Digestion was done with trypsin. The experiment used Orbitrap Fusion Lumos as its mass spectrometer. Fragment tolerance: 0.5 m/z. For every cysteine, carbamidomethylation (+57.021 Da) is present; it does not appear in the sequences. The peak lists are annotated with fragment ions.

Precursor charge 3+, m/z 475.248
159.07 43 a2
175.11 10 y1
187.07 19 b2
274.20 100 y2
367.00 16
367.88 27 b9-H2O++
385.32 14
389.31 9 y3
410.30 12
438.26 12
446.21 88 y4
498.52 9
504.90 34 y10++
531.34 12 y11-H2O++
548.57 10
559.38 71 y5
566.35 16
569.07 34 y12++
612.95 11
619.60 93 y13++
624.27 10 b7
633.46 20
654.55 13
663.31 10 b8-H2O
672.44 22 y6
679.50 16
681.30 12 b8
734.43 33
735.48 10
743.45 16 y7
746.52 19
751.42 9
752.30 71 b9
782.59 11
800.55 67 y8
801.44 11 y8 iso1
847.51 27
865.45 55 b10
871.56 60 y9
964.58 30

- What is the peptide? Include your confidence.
  DATGAHAGALLGDVR [0.99]